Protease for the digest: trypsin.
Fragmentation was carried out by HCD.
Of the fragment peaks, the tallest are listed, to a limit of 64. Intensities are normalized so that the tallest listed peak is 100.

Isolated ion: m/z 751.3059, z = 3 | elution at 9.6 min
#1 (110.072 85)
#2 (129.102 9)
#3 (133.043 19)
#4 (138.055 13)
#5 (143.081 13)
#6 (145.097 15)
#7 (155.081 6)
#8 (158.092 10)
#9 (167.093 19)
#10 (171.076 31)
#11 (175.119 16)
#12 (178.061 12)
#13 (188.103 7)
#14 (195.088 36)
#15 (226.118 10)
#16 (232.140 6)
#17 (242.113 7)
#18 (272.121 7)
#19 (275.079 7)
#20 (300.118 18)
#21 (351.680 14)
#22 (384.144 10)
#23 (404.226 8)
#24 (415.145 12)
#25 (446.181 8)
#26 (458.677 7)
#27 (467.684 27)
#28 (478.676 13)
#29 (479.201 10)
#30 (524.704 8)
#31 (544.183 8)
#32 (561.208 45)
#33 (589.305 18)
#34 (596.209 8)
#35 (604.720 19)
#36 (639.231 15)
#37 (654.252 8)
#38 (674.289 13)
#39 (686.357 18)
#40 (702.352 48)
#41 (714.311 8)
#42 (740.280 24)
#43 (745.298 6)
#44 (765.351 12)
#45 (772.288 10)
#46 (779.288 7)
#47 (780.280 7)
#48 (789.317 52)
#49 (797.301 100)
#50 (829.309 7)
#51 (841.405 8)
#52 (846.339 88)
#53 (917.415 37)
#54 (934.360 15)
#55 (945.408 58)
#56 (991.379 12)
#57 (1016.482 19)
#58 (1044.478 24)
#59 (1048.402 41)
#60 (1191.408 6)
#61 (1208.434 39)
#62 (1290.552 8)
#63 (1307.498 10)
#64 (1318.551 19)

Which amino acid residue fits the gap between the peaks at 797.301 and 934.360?
Observed difference: 137.059. Matching residue: histidine (H). Residue mass: 137.059.

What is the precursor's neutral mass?
The neutral mass is 2250.896 Da, from (m/z − 1.00728) × 3.

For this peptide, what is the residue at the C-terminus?
Arginine, i.e. R.

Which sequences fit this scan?
RC(cam)EDLDGVVC(cam)GGHGTC(cam)SC(cam)GR
Probability correct: 99%
Not ruled out: -

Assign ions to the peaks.
175.119,y1
232.140,y2
479.201,y4
639.231,y5
740.280,y6
797.301,y7
934.360,y8
467.684,y8++
991.379,y9
1048.402,y10
524.704,y10++
1208.434,y11
604.720,y11++
1307.498,y12
654.252,y12++
446.181,b3
561.208,b4
674.289,b5
789.317,b6
846.339,b7
945.408,b8
1044.478,b9
1318.551,b12
158.092,y1-NH3
779.288,y7-H2O
780.280,y7-NH3
458.677,y8-H2O++
1191.408,y11-NH3
596.209,y11-NH3++
544.183,b4-NH3
772.288,b6-NH3
829.309,b7-NH3
917.415,a8
1016.482,a9
1290.552,a12
745.298,parent-H2O+++
167.093,internal GH-CO
195.088,internal GH
275.079,internal C(cam)GG
110.072,H immonium
133.043,C(cam) immonium

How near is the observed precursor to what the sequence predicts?
By calculation the m/z is 751.3068, which means an error of -1.3 ppm.